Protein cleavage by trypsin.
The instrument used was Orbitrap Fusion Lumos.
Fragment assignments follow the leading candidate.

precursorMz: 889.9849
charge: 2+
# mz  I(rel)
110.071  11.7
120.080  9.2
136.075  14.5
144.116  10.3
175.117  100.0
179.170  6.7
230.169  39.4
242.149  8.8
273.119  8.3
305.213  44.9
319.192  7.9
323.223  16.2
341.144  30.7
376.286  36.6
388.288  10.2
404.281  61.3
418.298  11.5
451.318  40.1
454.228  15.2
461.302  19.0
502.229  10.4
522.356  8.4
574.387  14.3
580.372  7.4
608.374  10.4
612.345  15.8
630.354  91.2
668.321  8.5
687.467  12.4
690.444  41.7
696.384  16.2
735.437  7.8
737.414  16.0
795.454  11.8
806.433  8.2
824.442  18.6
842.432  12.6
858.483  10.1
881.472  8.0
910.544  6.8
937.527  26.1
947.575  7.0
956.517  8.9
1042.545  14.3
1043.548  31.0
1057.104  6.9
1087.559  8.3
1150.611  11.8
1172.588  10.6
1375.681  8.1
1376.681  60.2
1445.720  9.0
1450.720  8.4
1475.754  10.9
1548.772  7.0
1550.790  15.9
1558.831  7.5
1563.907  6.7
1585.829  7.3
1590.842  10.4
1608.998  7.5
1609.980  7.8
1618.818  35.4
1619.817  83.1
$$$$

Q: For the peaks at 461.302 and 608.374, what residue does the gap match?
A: Difference 147.072, in line with phenylalanine (F) (residue mass 147.068).

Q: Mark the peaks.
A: 175.117 = y1 | 630.354 = y5 | 404.281 = b1 | 305.213 = cleaved tag | 376.286 = a1 | 341.144 = internal-PDQ | 937.527 = b6 | 461.302 = b2 | 824.442 = b5 | 737.414 = b4 | 612.345 = y5-H2O | 454.228 = internal-LPDQ | 1042.545 = y9 | 842.432 = y7 | 608.374 = b3 | 120.080 = imm(F) | 668.321 = internal-PDQLVD | 273.119 = y2-NH3 | 806.433 = b5-H2O | 1375.681 = y12 | 881.472 = parent-NH3²⁺ | 580.372 = a3

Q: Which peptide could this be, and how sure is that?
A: [+304.2071]-VGFESLPDQLVDR (99%)

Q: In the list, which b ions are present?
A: b1, b2, b3, b4, b5 and b6.